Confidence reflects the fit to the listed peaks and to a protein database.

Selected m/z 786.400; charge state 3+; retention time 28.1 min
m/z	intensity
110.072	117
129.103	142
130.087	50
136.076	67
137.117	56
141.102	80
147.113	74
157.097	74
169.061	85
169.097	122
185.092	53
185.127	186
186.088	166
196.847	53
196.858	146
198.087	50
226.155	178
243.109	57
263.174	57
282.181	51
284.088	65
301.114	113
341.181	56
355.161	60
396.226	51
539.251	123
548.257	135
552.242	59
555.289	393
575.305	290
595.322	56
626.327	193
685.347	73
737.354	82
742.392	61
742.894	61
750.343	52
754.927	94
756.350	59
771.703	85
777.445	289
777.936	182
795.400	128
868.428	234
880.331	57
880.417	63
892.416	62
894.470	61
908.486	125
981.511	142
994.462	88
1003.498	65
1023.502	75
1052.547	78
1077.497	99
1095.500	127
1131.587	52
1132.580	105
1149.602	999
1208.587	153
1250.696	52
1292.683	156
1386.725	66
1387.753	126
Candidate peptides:
1) GQDPKPEQNTLPALNQAPSSHK (confidence 0.99)
Modified residues: none
Formula: C100H161N31O35
Intensity explained: 68%
Protein match: Histone-lysine N-methyltransferase, H3 lysine-36 specific (NSD1, Q96L73)
Location: 2668-2689
Precursor neutral mass: 2356.178 Da
Order not fixed by the main ion series: G1-Q2, P4-Q8, N15-Q16, P18-H21
Peak identities:
147.11 y1
555.29 y5
626.33 y6
868.43 y8
981.51 y9
1052.55 y10
1149.60 y11
575.31 y11(2+)
186.09 b2
301.11 b3
880.42 b8
994.46 b9
1095.50 b10
548.26 b10(2+)
1208.59 b11
129.10 y1-H2O
130.09 y1-NH3
737.35 y7-NH3
1131.59 y11-H2O
1132.58 y11-NH3
169.06 b2-NH3
284.09 b3-NH3
1077.50 b10-H2O
539.25 b10-H2O(2+)
141.10 internal-PA-CO
157.10 internal-PS-CO
169.10 internal-PA
185.09 internal-PS
185.13 internal-AL
226.16 internal-PK
243.11 internal-QN
282.18 internal-LPA
341.18 internal-DPK
355.16 internal-PEQ
396.23 internal-PALN
595.32 internal-PALNQA
110.07 H immonium

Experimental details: The sample is from Homo sapiens. Sample details: strain: HEK293; material: cells; extract: total proteome; method: SILAC labelling; fraction: 11. The peptides come from proteins digested with trypsin. Fragmentation was carried out by HCD.